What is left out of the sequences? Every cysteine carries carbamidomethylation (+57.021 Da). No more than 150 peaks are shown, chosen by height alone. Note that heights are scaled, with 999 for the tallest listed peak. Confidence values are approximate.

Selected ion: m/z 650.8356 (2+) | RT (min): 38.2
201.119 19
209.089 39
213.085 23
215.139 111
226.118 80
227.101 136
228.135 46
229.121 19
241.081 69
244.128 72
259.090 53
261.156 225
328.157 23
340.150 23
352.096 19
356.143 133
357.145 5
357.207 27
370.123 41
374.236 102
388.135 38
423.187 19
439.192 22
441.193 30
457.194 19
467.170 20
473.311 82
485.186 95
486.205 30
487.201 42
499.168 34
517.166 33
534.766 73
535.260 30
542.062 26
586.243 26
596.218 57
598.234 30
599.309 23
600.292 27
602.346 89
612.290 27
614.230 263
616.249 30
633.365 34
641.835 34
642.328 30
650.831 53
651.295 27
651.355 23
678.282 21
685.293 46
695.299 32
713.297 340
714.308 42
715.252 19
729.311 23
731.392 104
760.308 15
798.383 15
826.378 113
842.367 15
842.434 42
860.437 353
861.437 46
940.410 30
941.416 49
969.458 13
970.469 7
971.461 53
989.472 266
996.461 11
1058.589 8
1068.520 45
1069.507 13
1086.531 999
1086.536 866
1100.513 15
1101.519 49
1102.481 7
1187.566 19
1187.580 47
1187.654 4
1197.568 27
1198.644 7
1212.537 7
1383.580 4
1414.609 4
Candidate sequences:
  LTPEEEEVINK (confident)
Modifications: none | Chemical formula: C56H93N13O22 | Calculated mass: 1299.6558 Da | Matched intensity: 65% | Bond coverage: 9 of 10 | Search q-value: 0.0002 | Precursor neutral mass: 1299.657 Da | Stretches of unproven order: N10-K11
Assigned peaks: y_2 +NK 261.156 | y_3 +I 374.236 | y_4 +V 473.311 | y_5 +E 602.346 | y_6 +E 731.392 | y_7 +E 860.437 | y_8 +E 989.472 | y_9 +P 1086.531 | y_10 +T 1187.580 | b_2 +LT 215.139 | y_2-NH3 244.128 | y_7-H2O 842.434 | y_8-H2O 971.461 | y_9-H2O 1068.520 | y_9-NH3 1069.507 | y_9-H2O^2 534.766 | y_9-NH3^2 535.260 | p-H2O^2 641.835 | p-NH3^2 642.328 | p^2 650.831 | PE internal 227.101 | IN internal 228.135 | EE-H2O internal 241.081 | EE internal 259.090 | PEE internal 356.143 | EEE-H2O internal 370.123 | EEE internal 388.135 | TPEE internal 457.194 | PEEE internal 485.186 | EEEV internal 487.201 | PEEEE internal 614.230 | PEEEEV internal 713.297 | PEE internal+i 357.145 | y_7+i 861.437

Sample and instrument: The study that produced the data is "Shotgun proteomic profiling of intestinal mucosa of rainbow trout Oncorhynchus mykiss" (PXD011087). The biological source of the sample is Oncorhynchus mykiss. The sample: material: posterior intestinal mucosa; treatment: Yersinia ruckeri biotype 2 (A7959-11) bath exposure; time: 3 days post exposure; extract: FASP tryptic digest. The peptides result from digestion with trypsin. Acquisition instrument: TripleTOF 5600.